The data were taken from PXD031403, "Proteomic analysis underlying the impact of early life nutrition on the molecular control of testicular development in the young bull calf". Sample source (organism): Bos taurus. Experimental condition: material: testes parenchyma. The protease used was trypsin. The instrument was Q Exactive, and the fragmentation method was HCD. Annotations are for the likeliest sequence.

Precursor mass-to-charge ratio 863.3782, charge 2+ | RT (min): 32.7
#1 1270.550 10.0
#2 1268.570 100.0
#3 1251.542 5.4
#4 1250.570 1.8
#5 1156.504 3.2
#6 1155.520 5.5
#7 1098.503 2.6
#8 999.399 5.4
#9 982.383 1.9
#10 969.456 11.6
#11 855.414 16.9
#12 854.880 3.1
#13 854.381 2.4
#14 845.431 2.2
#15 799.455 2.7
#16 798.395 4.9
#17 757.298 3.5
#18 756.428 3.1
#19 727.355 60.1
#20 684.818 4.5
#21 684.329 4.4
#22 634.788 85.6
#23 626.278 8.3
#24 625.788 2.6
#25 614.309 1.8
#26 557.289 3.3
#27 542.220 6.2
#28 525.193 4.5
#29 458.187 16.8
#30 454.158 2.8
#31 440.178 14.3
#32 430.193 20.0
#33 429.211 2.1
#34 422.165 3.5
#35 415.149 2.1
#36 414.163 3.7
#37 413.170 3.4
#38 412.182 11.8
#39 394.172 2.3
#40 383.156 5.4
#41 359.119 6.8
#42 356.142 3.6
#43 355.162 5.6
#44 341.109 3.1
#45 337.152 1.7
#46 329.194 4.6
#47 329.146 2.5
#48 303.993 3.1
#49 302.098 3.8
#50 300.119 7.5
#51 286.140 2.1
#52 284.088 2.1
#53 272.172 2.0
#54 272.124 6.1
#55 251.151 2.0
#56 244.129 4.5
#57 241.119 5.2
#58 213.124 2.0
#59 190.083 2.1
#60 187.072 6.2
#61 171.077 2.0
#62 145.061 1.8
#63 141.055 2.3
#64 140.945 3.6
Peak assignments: 272.172 = y2 +PR, 329.194 = y3 +G, 557.289 = y5 +PM, 614.309 = y6 +G, 727.355 = y7 +P(+15.99), 798.395 = y8 +A, 855.414 = y9 +G, 1156.504 = y12 +GED, 684.818 = y14^2 +VP(+15.99), 187.072 = b2 +GE, 999.399 = b11, 1251.542 = y13-18, 626.278 = y13-18^2, 284.088 = b3-17, 341.109 = b4-17, 440.178 = b5-17, 982.383 = b11-17, 854.381 = prec-18^2, 854.880 = prec-17^2, 300.119 = internal P(+15.99)GE, 302.098 = internal GED, 359.119 = internal GEDG, 415.149 = internal P(+15.99)GED
What it could be:
* GENGVP(+15.99)GEDGAP(+15.99)GPMGPR (75%)
Observed mass: 1724.742 Da